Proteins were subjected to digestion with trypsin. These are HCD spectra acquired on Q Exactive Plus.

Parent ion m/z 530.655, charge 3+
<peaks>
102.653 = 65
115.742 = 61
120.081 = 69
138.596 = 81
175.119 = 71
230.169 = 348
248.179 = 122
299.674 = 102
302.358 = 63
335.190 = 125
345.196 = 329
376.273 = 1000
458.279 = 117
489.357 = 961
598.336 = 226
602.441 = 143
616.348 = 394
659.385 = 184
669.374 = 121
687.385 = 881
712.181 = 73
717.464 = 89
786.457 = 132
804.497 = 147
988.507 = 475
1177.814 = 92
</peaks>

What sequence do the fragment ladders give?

The precursor has m/z 530.655 and charge 3+, which gives a neutral mass of 1588.943 Da.

With water plus a proton (19.018) as the starting point, the y ladder from the C-terminus reads:
y1 376.273: +357.255 = K(+229.16)
y2 489.357: +113.084 = L/I
y3 602.441: +113.084 = L/I
y4 717.464: +115.023 = D
y5 804.497: +87.033 = S
Delta (MH+ - last y): 785.45 = a gap (residues unknown)

Reading from the N-terminal end, the b series starts at a proton (1.007):
b1 345.196: +344.189 = tentatively D, after taking off the terminal +229.16
b2 458.279: +113.083 = L/I
b4 616.348: +158.069 = perhaps A + S, or G + T (order unknown)
b5 687.385: +71.037 = A
b6 786.457: +99.072 = V
b8 988.507: +202.050 = perhaps D + S (order unknown)
Step from the last b ion to MH+ less water: 583.43 = a gap (residues unknown)

Result: <344.189>L<158.069>AVSDLLK[TMT6plex], incomplete where a mass is shown. L stands for leucine or isoleucine, which have the same mass.

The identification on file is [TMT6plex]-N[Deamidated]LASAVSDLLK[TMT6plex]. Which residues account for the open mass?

[TMT6plex]-N[Deamidated] weighs 344.190, for the gap of 344.189.
AS weighs 158.069, for the gap of 158.069.
The whole peptide comes to 1588.944 Da, against 1588.943 measured.

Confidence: high
Annotation:
mz,ion
230.17,cleaved tag
345.20,b1
376.27,y1
458.28,b2
489.36,y2
598.34,b4-H2O
602.44,y3
616.35,b4
659.39,a5
669.37,b5-H2O
687.39,b5
717.46,y4
786.46,b6
804.50,y5
988.51,b8